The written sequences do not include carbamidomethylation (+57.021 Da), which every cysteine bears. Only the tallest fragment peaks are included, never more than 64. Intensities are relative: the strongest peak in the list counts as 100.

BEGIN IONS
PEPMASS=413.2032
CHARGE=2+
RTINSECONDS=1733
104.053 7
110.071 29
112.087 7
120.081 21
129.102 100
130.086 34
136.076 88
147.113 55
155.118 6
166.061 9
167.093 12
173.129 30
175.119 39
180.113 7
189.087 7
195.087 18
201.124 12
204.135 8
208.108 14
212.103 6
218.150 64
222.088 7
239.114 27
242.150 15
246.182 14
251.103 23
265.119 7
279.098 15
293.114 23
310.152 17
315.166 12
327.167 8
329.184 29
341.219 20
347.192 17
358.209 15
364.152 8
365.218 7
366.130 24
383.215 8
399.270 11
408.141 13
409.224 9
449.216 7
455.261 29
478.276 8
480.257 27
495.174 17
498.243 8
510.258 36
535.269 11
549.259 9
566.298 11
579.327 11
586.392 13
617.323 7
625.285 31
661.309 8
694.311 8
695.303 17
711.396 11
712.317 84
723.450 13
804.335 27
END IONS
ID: LSDYEAK, 0.99
Modifications: none
Molecular formula: C36H56N8O14
Calculated monoisotopic mass: 824.3916 Da
Bond coverage: 6 of 6
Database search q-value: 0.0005
Observed mass: 824.392 Da
Order not shown by the fragments: none
Peak assignments: 129.102 [y1-H2O] | 130.086 [y1-NH3] | 136.076 [Y immonium] | 147.113 [y1] | 173.129 [a2] | 201.124 [b2] | 218.150 [y2] | 329.184 [y3-H2O] | 347.192 [y3] | 364.152 [internal YEA] | 366.130 [internal SDY] | 408.141 [internal DYE] | 495.174 [internal SDYE] | 510.258 [y4] | 625.285 [y5] | 694.311 [y6-H2O] | 712.317 [y6]
Looks chimeric with: THAVAVVK (2+), giving 239.114 [b2] | 246.182 [y2] | 310.152 [b3] | 480.257 [b5] | 579.327 [b6] | 586.392 [y6] | 723.450 [y7]

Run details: Sample details: organism: Cuerna striata; material: spermatostyles (pooled from several males); extract: SDS-PAGE gel slice, in-gel tryptic digest; fraction: gel slice 2. Enzymatic digestion was performed using trypsin. The data come from Orbitrap Fusion Lumos.